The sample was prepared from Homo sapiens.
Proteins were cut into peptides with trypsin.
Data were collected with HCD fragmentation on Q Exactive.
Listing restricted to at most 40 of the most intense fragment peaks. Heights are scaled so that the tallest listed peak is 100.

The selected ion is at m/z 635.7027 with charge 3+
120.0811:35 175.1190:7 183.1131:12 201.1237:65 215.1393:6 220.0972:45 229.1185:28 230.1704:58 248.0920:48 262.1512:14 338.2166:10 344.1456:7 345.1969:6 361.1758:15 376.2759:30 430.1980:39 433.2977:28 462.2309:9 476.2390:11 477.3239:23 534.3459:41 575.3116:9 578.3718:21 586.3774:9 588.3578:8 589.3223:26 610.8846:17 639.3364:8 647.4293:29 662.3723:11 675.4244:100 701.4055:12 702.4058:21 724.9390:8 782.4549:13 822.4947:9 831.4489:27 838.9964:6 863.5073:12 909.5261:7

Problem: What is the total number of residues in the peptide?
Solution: 13 amino acid residues.

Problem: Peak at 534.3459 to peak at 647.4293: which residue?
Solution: The match is leucine or isoleucine (L/I): gap 113.0834, residue mass 113.0841.

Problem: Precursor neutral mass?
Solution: The neutral mass is 1904.086 Da, from (m/z − 1.00728) × 3.

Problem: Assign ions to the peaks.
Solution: y1 +K(tmt) (376.2759) | y2 +G (433.2977) | y3 +T (534.3459) | y4 +L (647.4293) | y6 +SE (863.5073) | y7(2+) +K(tmt) (610.8846) | y9(2+) +DL (724.9390) | y10(2+) +D (782.4549) | y11(2+) +L (838.9964) | b2 +DL (229.1185) | a2 (201.1237) | internal LDD (344.1456) | internal DLK(tmt) (586.3774) | internal DDLK(tmt) (701.4055) | tag ion (230.1704)

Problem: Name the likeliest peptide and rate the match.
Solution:
* DLLDDLK(tmt)SELTGK(tmt) (0.99)